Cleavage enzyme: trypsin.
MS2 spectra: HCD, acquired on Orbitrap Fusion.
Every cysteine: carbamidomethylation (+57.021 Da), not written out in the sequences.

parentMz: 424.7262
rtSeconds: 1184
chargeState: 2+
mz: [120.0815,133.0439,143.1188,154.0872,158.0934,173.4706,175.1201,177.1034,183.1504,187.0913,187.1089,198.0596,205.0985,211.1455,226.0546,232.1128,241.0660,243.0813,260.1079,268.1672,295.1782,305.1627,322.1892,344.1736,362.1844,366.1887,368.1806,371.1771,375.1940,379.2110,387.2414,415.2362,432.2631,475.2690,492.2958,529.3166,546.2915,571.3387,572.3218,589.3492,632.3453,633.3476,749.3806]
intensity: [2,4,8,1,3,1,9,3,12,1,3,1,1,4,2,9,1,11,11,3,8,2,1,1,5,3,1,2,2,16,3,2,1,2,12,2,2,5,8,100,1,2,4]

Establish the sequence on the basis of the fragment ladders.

Precursor at m/z 424.7262 and 2+, hence neutral mass 847.438 Da.

y-ion series, C-terminus onward, starting at 19.018 (water plus a proton):
y1 175.1201: +156.1023 = R
y2 322.1892: +147.0691 = F
y3 379.2110: +57.0218 = G
y4 492.2958: +113.0848 = L/I
y5 589.3492: +97.0534 = P
y6 749.3806: +160.0314 = C(+57.02)
From the last y ion up to MH+: 99.06 = V

Peptide match VCPIGFR; calc. mass 847.437 Da. These steps cannot tell L from I.

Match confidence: 0.99
Ions assigned: y1 175.12 | y2 322.19 | y3 379.21 | y4 492.30 | y5 589.35 | y5 2+ 295.18 | y6 749.38 | y6 2+ 375.19 | b2 260.11 | y1-NH3 158.09 | y2-NH3 305.16 | y3-NH3 362.18 | y4-NH3 475.27 | y5-NH3 572.32 | a2 232.11 | int GF-CO 177.10 | int PI-CO 183.15 | int GF 205.10 | int PI 211.15 | int PIG 268.17 | int CPI 371.18 | int PIGF 415.24 | immonium F 120.08 | immonium C(cam) 133.04